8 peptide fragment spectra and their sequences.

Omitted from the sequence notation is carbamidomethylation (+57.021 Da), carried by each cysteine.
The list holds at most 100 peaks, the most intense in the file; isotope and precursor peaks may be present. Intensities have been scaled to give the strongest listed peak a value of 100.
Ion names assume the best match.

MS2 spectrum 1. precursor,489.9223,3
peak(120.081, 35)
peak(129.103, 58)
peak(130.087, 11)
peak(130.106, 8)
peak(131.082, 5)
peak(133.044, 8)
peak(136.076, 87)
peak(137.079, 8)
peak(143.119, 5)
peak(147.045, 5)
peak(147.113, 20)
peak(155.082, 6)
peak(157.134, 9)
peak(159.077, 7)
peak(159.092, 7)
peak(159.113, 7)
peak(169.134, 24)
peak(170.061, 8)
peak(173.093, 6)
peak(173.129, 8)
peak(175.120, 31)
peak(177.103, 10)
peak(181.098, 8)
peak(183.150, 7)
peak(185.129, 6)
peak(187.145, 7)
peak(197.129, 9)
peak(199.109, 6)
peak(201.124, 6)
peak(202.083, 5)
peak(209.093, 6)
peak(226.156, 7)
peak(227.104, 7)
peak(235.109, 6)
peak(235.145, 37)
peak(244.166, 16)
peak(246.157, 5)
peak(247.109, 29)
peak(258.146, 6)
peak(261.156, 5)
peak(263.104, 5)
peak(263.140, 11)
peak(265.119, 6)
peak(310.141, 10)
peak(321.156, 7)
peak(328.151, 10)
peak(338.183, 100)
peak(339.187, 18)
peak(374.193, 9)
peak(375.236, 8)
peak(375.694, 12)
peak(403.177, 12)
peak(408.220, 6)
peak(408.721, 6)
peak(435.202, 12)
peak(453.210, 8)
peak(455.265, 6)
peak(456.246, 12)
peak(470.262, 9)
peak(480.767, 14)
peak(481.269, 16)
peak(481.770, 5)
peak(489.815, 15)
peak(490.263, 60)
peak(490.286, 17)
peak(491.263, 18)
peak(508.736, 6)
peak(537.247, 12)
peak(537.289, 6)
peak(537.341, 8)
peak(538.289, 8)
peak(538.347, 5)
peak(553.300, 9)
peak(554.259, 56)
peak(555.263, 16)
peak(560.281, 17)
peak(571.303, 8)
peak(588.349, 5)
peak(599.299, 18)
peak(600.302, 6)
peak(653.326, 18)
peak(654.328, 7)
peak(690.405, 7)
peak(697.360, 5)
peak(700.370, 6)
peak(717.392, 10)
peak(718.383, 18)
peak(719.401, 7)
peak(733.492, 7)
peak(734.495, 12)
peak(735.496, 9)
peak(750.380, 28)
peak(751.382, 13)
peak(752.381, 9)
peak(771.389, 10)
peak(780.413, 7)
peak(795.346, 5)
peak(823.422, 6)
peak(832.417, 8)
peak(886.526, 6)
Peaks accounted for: y1 at 175.120, y2 at 338.183, y3 at 453.210, y4 at 554.259, y5 at 653.326, y6 at 750.380, y6^2 at 375.694, b2 at 263.140, b6 at 718.383, b7^2 at 408.220, y2-17 at 321.156, y3-18 at 435.202, b6-18 at 700.370, a2 at 235.145, PTE-18 internal at 310.141, PTE internal at 328.151, KPTE internal at 456.246, Imm-Y at 136.076, Imm-Y+i at 137.079, y2+i at 339.187, b7^2+i at 408.721, y4+i at 555.263, y5+i at 654.328, y6+i at 751.382, y6+2i at 752.381
Leading candidate: YVKPTEPVTDYR - 0.99

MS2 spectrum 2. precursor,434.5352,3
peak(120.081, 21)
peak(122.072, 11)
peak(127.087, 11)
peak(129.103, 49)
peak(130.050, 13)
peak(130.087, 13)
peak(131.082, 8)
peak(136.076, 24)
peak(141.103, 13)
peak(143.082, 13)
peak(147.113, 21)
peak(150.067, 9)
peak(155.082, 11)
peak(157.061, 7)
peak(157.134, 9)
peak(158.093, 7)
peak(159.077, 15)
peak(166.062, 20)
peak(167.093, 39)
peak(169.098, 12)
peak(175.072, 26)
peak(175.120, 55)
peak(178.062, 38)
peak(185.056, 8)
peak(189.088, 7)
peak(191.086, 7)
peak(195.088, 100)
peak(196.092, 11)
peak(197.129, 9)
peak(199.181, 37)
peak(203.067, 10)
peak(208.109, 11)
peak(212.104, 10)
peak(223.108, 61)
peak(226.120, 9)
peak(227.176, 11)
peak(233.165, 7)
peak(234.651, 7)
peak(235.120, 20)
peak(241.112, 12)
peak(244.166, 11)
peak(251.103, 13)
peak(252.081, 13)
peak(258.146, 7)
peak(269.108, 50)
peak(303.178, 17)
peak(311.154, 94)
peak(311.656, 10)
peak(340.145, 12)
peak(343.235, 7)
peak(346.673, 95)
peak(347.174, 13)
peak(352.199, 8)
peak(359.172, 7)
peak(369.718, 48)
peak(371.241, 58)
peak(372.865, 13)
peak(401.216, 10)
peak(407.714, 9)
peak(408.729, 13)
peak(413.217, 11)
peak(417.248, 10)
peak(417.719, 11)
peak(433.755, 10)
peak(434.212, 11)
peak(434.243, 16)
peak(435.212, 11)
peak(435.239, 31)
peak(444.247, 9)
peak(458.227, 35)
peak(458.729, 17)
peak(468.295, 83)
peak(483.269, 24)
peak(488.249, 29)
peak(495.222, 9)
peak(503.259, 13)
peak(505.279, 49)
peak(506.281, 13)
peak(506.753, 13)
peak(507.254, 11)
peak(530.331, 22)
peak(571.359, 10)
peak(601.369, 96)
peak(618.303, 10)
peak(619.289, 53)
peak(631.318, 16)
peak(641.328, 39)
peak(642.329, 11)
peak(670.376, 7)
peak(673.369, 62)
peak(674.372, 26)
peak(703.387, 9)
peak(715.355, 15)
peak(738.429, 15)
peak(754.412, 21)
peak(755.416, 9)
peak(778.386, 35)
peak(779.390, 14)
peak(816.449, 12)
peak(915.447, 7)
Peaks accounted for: y1 at 175.120, y2 at 303.178, y4 at 503.259, y5 at 631.318, y6 at 778.386, y7 at 915.447, y7^2 at 458.227, y8^2 at 506.753, b2 at 203.067, y1-17 at 158.093, b2-18 at 185.056, a2 at 175.072, Imm-F at 120.081, y7^2+i at 458.729, y8^2+i at 507.254, y6+i at 779.390
Leading candidate: DSSPHFQAEQR - 0.90

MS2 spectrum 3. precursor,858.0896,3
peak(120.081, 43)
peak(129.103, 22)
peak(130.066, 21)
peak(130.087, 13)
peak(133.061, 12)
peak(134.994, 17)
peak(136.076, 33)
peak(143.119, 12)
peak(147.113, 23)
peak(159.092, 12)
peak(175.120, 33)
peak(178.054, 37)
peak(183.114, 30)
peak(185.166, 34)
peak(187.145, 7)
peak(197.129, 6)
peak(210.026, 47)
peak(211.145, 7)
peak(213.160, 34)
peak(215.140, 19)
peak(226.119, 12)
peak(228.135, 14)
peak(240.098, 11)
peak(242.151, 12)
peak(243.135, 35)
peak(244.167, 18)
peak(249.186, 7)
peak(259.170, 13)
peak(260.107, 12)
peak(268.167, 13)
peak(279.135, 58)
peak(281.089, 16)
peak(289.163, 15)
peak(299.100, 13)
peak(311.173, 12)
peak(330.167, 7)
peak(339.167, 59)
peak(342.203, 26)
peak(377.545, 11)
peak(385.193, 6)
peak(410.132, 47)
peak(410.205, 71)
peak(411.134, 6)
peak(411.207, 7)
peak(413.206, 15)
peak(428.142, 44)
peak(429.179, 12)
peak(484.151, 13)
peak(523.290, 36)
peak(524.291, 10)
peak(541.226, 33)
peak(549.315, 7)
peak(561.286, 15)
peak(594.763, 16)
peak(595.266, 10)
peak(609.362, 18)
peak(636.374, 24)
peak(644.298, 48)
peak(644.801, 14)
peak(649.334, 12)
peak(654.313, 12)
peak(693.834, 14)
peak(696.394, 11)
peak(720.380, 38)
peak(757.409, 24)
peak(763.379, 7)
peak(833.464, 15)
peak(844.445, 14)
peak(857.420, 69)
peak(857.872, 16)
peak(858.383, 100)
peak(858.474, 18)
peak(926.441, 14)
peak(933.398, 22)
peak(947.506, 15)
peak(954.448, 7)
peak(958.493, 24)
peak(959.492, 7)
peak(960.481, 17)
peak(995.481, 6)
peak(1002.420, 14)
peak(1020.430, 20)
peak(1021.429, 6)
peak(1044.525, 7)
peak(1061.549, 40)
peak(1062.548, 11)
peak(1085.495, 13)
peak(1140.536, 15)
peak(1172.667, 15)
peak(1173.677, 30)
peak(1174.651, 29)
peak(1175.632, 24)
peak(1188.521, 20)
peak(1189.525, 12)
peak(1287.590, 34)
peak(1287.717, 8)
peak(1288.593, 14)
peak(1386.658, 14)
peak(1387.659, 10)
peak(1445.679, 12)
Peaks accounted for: y1 at 147.113, y2 at 244.167, y5 at 561.286, y7 at 757.409, y8 at 844.445, y9 at 958.493, y14 at 1445.679, b2 at 240.098, b3 at 339.167, b4 at 410.205, b5 at 523.290, b6 at 636.374, y1-18 at 129.103, y1-17 at 130.087, a3 at 311.173, b4+i at 411.207, b5+i at 524.291, y9+i at 959.492
Leading candidate: (pyro)-QQVALLMQMTAEESANSPVDTTPK - 0.90

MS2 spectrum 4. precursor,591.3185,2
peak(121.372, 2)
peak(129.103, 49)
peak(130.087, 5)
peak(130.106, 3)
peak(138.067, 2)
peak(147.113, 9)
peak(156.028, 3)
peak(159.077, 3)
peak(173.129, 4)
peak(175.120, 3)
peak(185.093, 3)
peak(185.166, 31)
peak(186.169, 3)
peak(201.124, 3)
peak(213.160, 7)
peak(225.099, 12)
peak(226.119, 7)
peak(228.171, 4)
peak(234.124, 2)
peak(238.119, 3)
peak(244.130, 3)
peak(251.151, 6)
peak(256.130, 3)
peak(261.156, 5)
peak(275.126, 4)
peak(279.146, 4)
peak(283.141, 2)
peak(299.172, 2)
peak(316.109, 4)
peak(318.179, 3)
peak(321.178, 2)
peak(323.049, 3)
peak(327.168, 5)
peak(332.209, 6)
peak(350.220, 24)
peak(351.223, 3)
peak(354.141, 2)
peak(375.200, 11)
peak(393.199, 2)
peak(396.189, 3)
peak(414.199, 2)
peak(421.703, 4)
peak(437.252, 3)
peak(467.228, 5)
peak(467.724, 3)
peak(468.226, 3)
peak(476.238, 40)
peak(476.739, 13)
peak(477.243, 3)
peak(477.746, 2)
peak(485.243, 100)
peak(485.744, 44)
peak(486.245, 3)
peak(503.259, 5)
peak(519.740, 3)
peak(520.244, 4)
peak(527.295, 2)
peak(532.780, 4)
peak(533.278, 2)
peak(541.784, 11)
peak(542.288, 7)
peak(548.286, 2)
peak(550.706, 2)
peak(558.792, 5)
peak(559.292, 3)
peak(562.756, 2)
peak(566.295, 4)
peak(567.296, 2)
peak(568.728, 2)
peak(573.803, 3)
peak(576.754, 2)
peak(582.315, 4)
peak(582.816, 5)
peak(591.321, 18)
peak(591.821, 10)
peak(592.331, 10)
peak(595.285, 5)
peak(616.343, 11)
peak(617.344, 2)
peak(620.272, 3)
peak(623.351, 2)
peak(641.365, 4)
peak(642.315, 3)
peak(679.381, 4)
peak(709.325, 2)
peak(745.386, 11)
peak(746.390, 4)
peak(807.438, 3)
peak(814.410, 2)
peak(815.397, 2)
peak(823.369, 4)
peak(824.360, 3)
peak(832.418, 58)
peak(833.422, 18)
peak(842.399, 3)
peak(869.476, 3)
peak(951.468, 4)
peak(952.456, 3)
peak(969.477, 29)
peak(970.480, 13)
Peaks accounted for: y1 at 147.113, y2 at 261.156, y3 at 318.179, y4 at 375.200, y5 at 503.259, y6 at 616.343, y7 at 745.386, y8 at 832.418, y9 at 969.477, y9^2 at 485.243, y10^2 at 541.784, b2 at 213.160, b3 at 350.220, b4 at 437.252, b5 at 566.295, b6 at 679.381, b7 at 807.438, y1-18 at 129.103, y1-17 at 130.087, y2-17 at 244.130, y8-18 at 814.410, y8-17 at 815.397, y9-18 at 951.468, y9-17 at 952.456, y9-18^2 at 476.238, y10-18^2 at 532.780, b3-18 at 332.209, b5-18 at 548.286, a2 at 185.166, precursor-18^2 at 582.315, precursor^2 at 591.321, HS internal at 225.099, IH internal at 251.151, LQG internal at 299.172, HSE internal at 354.141, IHSE internal at 467.228, y1-18+i at 130.106, a2+i at 186.169, b3+i at 351.223, y9-18^2+i at 476.739, y9-18^2+2i at 477.243, y9-18^2+3i at 477.746, y9^2+i at 485.744, y9^2+2i at 486.245, y10-18^2+i at 533.278, y10^2+i at 542.288, b5+i at 567.296, precursor-18^2+i at 582.816, precursor^2+i at 591.821, y6+i at 617.344, y7+i at 746.390, y8+i at 833.422, y9+i at 970.480
Leading candidate: VIHSELQGGNK - 0.99

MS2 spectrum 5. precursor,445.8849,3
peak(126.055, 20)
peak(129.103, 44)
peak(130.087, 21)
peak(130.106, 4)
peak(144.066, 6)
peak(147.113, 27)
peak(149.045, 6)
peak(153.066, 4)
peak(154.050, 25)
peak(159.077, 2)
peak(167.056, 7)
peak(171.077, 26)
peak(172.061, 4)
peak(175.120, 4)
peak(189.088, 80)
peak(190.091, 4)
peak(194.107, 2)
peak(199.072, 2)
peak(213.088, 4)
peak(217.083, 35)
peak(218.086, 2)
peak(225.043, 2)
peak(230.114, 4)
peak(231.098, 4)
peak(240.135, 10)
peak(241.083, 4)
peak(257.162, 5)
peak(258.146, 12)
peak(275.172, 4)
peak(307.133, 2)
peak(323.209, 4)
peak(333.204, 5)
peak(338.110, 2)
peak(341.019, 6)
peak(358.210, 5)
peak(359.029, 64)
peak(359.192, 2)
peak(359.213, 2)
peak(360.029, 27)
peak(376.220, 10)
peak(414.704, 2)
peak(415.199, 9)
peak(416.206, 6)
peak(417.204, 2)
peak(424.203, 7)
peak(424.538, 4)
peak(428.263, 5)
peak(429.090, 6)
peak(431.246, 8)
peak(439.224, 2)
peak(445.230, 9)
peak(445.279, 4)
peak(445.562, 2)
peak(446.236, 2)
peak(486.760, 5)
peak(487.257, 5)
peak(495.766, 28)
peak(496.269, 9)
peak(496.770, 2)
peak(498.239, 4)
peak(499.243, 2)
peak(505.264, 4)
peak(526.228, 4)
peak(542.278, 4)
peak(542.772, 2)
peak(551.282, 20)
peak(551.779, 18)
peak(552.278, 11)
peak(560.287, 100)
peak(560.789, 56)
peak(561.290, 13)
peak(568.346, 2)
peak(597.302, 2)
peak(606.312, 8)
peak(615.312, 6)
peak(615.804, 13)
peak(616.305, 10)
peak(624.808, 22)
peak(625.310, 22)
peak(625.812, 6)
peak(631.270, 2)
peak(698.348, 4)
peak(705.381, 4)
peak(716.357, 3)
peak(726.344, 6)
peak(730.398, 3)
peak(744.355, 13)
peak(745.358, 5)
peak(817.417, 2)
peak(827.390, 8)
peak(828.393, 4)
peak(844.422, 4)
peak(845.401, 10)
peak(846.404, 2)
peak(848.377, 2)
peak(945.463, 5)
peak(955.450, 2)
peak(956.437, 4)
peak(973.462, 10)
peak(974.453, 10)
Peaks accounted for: y1 at 147.113, y2 at 275.172, y3 at 376.220, y4 at 505.264, y5 at 606.312, y6 at 705.381, y7^2 at 431.246, y8^2 at 495.766, y9^2 at 560.287, y10^2 at 624.808, b2 at 217.083, b5 at 631.270, y1-18 at 129.103, y1-17 at 130.087, y2-18 at 257.162, y2-17 at 258.146, y3-18 at 358.210, y3-17 at 359.192, y4-18 at 487.257, y8-18^2 at 486.760, y9-18^2 at 551.282, y10-18^2 at 615.804, b2-18 at 199.072, b5-18^2 at 307.133, a2 at 189.088, TE-18 internal at 213.088, TQ internal at 230.114, TE internal at 231.098, y1-18+i at 130.106, a2+i at 190.091, b2+i at 218.086, y3-18+i at 359.213, y8^2+i at 496.269, y8^2+2i at 496.770, y9-18^2+i at 551.779, y9-18^2+2i at 552.278, y9^2+i at 560.789, y9^2+2i at 561.290, y10-18^2+i at 616.305, y10^2+i at 625.310, y10^2+2i at 625.812
Leading candidate: SEEERVTETQK - 0.99

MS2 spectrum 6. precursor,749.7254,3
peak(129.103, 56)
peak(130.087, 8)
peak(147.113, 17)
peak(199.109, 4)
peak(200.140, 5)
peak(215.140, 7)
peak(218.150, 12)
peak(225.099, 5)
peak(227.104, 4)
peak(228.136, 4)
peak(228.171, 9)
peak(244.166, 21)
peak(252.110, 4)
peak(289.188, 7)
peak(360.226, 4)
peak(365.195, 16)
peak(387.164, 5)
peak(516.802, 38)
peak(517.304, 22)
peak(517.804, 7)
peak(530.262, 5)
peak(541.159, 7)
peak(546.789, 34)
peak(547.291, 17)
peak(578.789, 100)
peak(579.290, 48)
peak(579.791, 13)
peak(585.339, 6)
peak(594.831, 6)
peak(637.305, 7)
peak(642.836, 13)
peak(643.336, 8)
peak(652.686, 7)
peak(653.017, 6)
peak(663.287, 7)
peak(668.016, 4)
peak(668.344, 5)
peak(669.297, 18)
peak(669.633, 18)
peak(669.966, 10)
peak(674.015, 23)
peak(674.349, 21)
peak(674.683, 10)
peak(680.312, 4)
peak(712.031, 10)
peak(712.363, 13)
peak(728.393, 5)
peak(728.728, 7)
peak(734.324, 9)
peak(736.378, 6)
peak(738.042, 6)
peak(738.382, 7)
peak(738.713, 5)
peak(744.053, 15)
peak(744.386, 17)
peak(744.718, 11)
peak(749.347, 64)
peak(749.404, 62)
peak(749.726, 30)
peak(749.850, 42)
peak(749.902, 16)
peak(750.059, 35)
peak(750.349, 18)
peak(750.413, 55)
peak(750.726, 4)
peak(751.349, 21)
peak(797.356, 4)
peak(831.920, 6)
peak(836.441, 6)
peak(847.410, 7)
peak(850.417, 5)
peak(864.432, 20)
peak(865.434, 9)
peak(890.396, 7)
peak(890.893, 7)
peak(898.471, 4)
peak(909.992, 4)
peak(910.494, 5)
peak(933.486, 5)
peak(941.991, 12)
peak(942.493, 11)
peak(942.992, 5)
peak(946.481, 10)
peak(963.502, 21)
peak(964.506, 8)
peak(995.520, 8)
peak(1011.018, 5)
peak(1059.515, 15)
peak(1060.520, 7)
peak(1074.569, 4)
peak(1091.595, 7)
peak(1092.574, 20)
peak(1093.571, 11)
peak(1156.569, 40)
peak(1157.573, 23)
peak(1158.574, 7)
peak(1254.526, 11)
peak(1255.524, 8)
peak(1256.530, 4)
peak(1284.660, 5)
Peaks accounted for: y1 at 147.113, y2 at 218.150, y3 at 289.188, y4 at 360.226, y6 at 585.339, y10 at 1059.515, y10^2 at 530.262, y11 at 1156.569, y11^2 at 578.789, y12 at 1284.660, y12^2 at 642.836, y17^2 at 898.471, y18^2 at 941.991, y19^3 at 674.015, y20^3 at 712.031, b2 at 228.136, b3 at 365.195, b6 at 680.312, b7 at 751.349, b8 at 864.432, b9 at 963.502, b10 at 1091.595, b11^2 at 594.831, b15^2 at 831.920, y1-18 at 129.103, y1-17 at 130.087, y10-64 at 995.520, y11-64 at 1092.574, y11-64^2 at 546.789, y18-64^2 at 909.992, y18-17^2 at 933.486, b6-17 at 663.287, b7-17 at 734.324, b8-17 at 847.410, b9-17 at 946.481, b10-17 at 1074.569, a2 at 200.140, a8 at 836.441, precursor-64^3 at 728.393, precursor-17^3 at 744.053, precursor^3 at 749.726, TP internal at 199.109, HS internal at 225.099, PE internal at 227.104, VK internal at 228.171, NH internal at 252.110, SNNA internal at 387.164, PPEM(ox)TP internal at 669.297, y11-64^2+i at 547.291, y11^2+i at 579.290, y11^2+2i at 579.791, y12^2+i at 643.336, y19^3+i at 674.349, y19^3+2i at 674.683, y20^3+i at 712.363, precursor-64^3+i at 728.728, precursor-17^3+i at 744.386, precursor-17^3+2i at 744.718, precursor^3+i at 750.059, b8+i at 865.434, y18-64^2+i at 910.494, y18^2+i at 942.493, y18^2+2i at 942.992, b9+i at 964.506, y10+i at 1060.520, y11-64+i at 1093.571, y11+i at 1157.573, y11+2i at 1158.574
Leading candidate: INHSNNAIVKPPEM(ox)TPQAAAK - 0.99

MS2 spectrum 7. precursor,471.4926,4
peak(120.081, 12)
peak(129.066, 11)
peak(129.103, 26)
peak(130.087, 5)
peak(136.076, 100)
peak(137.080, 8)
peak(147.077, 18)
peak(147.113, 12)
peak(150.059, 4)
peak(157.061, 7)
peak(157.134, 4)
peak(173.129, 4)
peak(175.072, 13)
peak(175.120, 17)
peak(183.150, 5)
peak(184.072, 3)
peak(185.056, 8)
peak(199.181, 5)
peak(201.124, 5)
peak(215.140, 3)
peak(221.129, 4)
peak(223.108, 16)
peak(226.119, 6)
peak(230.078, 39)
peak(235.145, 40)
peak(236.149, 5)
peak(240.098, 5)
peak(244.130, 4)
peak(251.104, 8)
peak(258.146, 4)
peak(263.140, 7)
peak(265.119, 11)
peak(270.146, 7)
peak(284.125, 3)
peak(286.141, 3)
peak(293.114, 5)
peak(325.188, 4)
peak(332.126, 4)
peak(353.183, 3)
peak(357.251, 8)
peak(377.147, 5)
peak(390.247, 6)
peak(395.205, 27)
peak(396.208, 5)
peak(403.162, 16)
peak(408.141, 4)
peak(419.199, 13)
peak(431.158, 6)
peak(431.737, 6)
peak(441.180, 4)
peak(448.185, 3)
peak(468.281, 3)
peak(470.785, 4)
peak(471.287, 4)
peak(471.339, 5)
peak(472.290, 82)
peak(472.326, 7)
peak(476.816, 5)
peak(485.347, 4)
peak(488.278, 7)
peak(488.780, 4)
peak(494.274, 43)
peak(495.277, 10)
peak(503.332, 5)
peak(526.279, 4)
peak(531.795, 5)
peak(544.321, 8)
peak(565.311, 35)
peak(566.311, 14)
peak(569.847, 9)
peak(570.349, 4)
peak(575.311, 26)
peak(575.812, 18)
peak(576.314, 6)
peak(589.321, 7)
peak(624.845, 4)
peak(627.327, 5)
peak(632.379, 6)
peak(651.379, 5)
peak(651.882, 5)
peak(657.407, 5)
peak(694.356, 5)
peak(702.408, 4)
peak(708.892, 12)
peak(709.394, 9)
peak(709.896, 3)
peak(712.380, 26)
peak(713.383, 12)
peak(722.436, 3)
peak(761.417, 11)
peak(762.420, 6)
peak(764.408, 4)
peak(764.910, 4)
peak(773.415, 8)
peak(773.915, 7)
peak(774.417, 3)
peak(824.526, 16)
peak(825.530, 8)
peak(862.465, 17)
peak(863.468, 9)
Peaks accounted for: y1 at 147.113, y3 at 357.251, y4 at 485.347, y7 at 824.526, y8^2 at 476.816, y10^2 at 569.847, y11^2 at 651.379, y12^2 at 708.892, y13^2 at 773.415, b2 at 175.072, y1-18 at 129.103, y1-17 at 130.087, y13-18^2 at 764.408, b2-18 at 157.061, a2 at 147.077, YED internal at 408.141, KPLE internal at 468.281, Imm-Y at 136.076, Imm-Y+i at 137.080, y10^2+i at 570.349, y11^2+i at 651.882, y12^2+i at 709.394, y12^2+2i at 709.896, y13-18^2+i at 764.910, y13^2+i at 773.915, y13^2+2i at 774.417, y7+i at 825.530
Leading candidate: SSYEDYADKPLEKPLK - 0.99

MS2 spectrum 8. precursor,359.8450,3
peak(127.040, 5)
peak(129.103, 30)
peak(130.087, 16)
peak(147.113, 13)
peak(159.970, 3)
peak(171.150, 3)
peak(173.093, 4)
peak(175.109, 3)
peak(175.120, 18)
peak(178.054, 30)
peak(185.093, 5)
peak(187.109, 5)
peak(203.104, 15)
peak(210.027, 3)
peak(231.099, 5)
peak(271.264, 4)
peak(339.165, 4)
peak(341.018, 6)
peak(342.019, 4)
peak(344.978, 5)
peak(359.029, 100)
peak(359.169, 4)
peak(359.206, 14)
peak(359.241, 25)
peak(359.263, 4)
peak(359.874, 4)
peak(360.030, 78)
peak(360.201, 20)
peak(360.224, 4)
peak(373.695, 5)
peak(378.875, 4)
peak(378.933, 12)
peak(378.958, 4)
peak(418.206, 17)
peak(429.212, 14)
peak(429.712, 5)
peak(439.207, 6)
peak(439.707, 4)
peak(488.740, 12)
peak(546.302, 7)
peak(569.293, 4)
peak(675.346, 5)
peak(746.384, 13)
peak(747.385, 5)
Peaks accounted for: y1 at 175.120, y3 at 418.206, y4 at 546.302, y5 at 675.346, y6 at 746.384, y6^2 at 373.695, y8^2 at 488.740, b2 at 203.104, y7-18^2 at 429.212, b2-18 at 185.093, a2 at 175.109, TE internal at 231.099, y7-18^2+i at 429.712, y6+i at 747.385
Leading candidate: TTEAEKNER - 0.99

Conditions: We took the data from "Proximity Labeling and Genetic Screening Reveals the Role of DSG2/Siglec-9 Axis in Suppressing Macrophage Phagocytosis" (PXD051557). The sample under study is from Homo sapiens. Recorded for this sample: strain: A375 melanoma cell line; material: cells; extract: streptavidin enrichment of biotinylated proteins. enzyme=trypsin. Instrument: Q Exactive; fragmentation: HCD.